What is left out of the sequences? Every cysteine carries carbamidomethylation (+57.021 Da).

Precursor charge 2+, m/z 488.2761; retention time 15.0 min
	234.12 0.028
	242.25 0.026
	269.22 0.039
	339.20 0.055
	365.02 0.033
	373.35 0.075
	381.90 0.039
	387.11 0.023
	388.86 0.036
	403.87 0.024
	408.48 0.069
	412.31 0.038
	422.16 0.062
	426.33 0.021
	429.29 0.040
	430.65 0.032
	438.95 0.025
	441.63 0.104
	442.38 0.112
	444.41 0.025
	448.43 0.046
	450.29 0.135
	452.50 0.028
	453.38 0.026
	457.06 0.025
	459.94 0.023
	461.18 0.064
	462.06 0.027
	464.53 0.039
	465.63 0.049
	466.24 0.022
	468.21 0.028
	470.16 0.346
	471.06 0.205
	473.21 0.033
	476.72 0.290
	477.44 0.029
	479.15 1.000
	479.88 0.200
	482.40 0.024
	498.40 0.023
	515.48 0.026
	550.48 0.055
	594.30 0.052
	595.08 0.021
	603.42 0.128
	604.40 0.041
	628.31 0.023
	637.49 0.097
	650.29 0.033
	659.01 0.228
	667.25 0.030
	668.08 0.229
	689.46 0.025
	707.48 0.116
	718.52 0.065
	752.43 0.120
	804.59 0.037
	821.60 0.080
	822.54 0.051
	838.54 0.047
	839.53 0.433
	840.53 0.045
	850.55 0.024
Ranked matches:
1. K(+8)SDSPALNK(+8): 0.99
Mods: a heavy SILAC label on K1 and a heavy SILAC label on K9
Molecular formula: C28[13C]12H70N8[15N]4O15
Calculated monoisotopic mass: 974.5368 Da
Backbone bonds with an ion: 6 of 8
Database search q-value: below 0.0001
Source protein: Small ribosomal subunit protein uS12 (rpsL, A6QEJ7)
Protein positions: 18-26
Observed mass: 974.538 Da
Peak identities: 269.22 [y2 +NK(+8)], 550.48 [y5 +PAL], 637.49 [y6 +S], 752.43 [y7 +D], 839.53 [y8 +S], 339.20 [b3 +K(+8)SD], 426.33 [b4 +S], 594.30 [b6 +PA], 707.48 [b7 +L], 689.46 [b7-18], 479.15 [p-18^2+], 840.53 [y8 isotope]

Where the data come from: The sample was taken from Staphylococcus aureus subsp. aureus str. Newman. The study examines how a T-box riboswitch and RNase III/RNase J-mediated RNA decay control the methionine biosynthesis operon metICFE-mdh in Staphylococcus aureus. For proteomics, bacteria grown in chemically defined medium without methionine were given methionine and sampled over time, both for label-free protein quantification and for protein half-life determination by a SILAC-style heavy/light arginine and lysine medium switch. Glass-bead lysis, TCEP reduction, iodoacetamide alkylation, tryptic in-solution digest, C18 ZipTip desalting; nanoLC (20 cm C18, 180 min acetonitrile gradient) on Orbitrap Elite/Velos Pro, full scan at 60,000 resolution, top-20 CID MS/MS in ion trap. Cleaved with trypsin. MS2 fragmentation method: CID. Fragments were measured at unit resolution, so match them within 0.5 m/z.